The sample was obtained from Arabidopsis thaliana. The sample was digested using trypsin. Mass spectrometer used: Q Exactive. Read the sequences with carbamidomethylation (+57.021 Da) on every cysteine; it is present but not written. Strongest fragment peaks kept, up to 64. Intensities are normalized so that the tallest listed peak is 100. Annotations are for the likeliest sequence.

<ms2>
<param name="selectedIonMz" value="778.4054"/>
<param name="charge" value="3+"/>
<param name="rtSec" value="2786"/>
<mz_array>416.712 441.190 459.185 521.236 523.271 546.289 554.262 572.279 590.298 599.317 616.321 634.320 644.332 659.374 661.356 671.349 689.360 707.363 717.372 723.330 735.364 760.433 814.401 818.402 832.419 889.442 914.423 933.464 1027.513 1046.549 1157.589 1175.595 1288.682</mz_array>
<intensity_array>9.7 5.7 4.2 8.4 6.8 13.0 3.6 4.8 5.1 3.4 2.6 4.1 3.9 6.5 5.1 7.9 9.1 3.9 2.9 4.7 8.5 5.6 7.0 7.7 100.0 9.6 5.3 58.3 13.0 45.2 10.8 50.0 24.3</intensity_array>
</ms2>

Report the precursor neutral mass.
2332.194 Da, from (m/z − 1.00728) × 3.

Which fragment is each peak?
416.712  y8++
459.185  b4-H2O+
521.236  y5+
572.279  b5-H2O+
634.320  y6+
671.349  b6-H2O+
689.360  b6+
735.364  y7+
814.401  y8-H2O+
818.402  b7+
832.419  y8+
914.423  b8-H2O+
933.464  y9+
1027.513  b9-H2O+
1046.549  y10+
1157.589  y11-H2O+
1175.595  y11+
1288.682  y12+

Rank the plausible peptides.
EM[Oxidation]LSLVENLLEITPTISSGDR - 99%

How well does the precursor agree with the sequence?
Referenced to the computed m/z of 778.4017, the error is +4.8 ppm.

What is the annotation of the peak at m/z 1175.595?
m/z 1175.595 is y11+: the last 11 residues (EITPTISSGDR), charge 1+.